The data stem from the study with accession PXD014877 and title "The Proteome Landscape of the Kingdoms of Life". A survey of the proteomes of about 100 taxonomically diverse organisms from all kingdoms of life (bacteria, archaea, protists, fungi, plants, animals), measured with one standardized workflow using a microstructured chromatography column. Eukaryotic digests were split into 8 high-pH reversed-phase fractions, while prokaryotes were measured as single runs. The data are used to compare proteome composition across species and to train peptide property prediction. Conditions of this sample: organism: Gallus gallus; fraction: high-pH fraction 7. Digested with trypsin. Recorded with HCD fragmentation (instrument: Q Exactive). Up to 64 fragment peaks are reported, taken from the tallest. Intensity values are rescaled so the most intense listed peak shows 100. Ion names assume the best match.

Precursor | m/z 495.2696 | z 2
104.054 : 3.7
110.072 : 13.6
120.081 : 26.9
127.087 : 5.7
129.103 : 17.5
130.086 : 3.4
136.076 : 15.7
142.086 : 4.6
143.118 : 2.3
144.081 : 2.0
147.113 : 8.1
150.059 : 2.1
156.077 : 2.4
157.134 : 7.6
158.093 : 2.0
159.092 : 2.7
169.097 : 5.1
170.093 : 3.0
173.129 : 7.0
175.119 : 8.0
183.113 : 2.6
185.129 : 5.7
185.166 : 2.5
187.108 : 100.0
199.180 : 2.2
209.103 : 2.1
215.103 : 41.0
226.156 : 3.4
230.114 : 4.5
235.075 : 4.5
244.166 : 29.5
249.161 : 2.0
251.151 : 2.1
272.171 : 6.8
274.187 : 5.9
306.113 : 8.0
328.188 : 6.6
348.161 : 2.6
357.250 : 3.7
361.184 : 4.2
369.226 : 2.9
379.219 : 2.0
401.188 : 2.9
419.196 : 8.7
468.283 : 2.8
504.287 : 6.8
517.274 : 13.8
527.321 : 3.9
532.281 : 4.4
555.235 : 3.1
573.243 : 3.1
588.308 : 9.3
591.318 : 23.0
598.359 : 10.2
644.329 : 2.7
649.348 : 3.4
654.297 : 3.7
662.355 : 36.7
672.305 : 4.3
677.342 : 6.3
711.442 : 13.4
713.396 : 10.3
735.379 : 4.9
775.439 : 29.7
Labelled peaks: {"a2": 187.108, "b2": 215.103, "y6": 662.355, "y7": 775.439, "y2": 244.166, "y5": 591.318, "y1-18": 129.103, "y7-64": 711.442, "y6-64": 598.359, "LASM(ox) internal": 419.196, "y1": 147.113, "ASM(ox) internal": 306.113, "LA-28 internal": 157.134, "y4": 504.287, "b3": 328.188, "LA internal": 185.129, "SM(ox) internal": 235.075, "y5-64": 527.321, "y3": 357.250, "imm. M": 104.054, "y1-17": 130.086, "y2-18": 226.156, "SM(ox)I internal": 348.161, "y7-18(2+)": 379.219}
Rank 1: DVLASM(ox)IPK
Match probability: 99%
Modifications: oxidation on M6
Elemental formula: C43H76N10O14S
Mass error: -1.7 ppm
Intensity explained: 64%
Bonds covered: 7 of 8
Protein: Citrate synthase (CS, A0A8V1A0Y3)
Residues: 39-47
Neutral mass: 988.525 Da